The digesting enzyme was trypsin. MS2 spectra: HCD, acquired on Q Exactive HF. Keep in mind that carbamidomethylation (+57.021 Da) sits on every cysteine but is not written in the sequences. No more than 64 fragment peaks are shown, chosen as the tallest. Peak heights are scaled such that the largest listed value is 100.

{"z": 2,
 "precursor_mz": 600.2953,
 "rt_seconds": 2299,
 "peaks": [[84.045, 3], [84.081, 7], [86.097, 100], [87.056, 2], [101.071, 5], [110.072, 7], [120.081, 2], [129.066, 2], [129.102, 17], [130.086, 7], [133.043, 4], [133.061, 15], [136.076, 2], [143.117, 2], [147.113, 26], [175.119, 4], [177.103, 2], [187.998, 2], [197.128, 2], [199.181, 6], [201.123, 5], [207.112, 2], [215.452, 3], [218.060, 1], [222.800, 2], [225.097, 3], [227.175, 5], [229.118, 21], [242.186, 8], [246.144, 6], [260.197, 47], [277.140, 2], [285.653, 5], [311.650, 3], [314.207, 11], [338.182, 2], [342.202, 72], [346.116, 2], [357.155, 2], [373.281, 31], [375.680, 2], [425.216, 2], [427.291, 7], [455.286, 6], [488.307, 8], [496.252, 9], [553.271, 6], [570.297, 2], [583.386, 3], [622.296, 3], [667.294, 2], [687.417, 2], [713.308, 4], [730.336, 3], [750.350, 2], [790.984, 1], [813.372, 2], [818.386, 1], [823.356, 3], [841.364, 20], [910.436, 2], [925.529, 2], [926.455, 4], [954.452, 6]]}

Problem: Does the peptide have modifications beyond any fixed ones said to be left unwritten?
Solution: Modifications to report: none.

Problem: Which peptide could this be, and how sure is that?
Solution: {"HSSLAGCQIIN": "confident, 99%"}

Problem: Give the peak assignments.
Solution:
84.045: immonium Q-17
86.097: immonium L/I
87.056: immonium N
101.071: immonium Q
110.072: immonium H
129.066: int AG
133.043: immonium C(cam)
133.061: y1
199.181: int II-28
201.123: int SL
218.060: int GC
225.097: b2
227.175: int II
229.118: y2-17
246.144: y2
277.140: b6(2+)
342.202: y3-17
346.116: int GCQ
357.155: b7(2+)
425.216: b4
496.252: b5
553.271: b6
713.308: b7
813.372: a8
823.356: b8-18
841.364: b8
926.455: a9
954.452: b9